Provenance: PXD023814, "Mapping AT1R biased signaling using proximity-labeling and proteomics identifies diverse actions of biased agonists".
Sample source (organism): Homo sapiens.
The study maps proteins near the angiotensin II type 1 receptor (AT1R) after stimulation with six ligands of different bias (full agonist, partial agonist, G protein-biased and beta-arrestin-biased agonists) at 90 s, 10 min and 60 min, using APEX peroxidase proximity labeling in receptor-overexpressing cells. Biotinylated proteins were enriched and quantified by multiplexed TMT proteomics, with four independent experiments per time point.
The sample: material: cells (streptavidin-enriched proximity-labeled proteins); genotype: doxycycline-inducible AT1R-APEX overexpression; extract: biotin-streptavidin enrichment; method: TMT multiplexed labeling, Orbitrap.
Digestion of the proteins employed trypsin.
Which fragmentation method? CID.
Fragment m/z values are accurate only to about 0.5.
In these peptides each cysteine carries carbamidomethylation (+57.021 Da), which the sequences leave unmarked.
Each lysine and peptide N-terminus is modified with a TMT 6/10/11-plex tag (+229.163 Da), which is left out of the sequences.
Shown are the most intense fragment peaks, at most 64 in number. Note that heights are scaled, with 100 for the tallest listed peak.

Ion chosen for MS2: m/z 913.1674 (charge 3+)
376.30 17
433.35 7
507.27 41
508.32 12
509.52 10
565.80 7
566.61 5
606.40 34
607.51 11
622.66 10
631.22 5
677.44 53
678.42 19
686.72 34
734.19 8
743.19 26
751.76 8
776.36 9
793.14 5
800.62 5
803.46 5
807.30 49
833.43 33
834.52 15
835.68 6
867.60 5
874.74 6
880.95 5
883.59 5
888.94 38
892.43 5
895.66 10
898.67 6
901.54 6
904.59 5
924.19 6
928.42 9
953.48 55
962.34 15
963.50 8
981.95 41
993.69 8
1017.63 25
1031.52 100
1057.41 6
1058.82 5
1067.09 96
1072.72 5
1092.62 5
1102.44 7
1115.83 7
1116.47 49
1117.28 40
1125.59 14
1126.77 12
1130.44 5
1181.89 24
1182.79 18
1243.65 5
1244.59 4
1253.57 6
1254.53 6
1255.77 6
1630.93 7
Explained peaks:
| m/z | ion |
|---|---|
| 376.30 | y1 |
| 507.27 | y2 |
| 508.32 | y2 iso1 |
| 565.80 | b7^2+ |
| 606.40 | y3 |
| 607.51 | y3 iso1 |
| 622.66 | b8^2+ |
| 677.44 | y4 |
| 678.42 | y4 iso1 |
| 686.72 | b9^2+ |
| 743.19 | b10^2+ |
| 776.36 | y5 |
| 793.14 | y18^3+ |
| 807.30 | b11^2+ |
| 833.43 | y6 |
| 834.52 | y6 iso1 |
| 888.94 | b12^2+ |
| 953.48 | b13^2+ |
| 981.95 | b14^2+ |
| 1017.63 | b6 |
| 1031.52 | b15^2+ |
| 1116.47 | b17^2+ |
| 1125.59 | y8 |
| 1126.77 | y8 iso1 |
| 1130.44 | b7 |
| 1181.89 | b18^2+ |
| 1243.65 | b8 |
| 1244.59 | b8 iso1 |
| 1253.57 | y9 |
Candidates:
1. MLHYQDLLQLQYEGVAVMK, almost certain
Molecular formula: C119[13C]8H203N27[15N]2O33S2
Precursor error: +2.0 ppm
Share of listed intensity explained: 67%
Cleavages seen: 14 of 18
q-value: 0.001
Source protein: Ras GTPase-activating-like protein IQGAP1 (IQGAP1, P46940)
Position in protein: 1616-1634
Measured neutral mass: 2736.480 Da
Cleavage: one end was not made by the enzyme
Residues whose order the peaks leave open: L2-D6